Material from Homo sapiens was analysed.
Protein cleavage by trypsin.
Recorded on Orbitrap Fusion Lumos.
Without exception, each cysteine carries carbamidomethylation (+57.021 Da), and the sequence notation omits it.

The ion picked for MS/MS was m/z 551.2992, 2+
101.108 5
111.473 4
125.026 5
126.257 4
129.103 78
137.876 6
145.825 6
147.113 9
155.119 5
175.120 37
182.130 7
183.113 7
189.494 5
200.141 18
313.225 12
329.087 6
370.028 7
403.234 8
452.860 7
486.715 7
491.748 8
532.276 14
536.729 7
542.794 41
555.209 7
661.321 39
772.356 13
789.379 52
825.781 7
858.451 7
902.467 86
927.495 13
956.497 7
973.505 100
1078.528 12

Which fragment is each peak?
m/z 175.12: y1+ +R
m/z 403.23: y3+ +ID
m/z 532.28: y4+ +E
m/z 661.32: y5+ +E
m/z 789.38: y6+ +Q
m/z 902.47: y7+ +L
m/z 973.51: y8+ +A
m/z 200.14: b2+ +KA
m/z 313.23: b3+ +L
m/z 927.50: b8+
m/z 772.36: y6-NH3+
m/z 182.13: b2-H2O+
m/z 183.11: b2-NH3+
m/z 101.11: a1+
m/z 542.79: parent-NH3++

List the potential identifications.
KALQEEIDR
Reliability: 99%

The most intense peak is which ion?
You are looking at y8+ at m/z 973.505, which corresponds to the last 8 residues (ALQEEIDR), charge 1+.

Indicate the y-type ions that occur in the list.
y1, y3, y4, y5, y6, y7 and y8.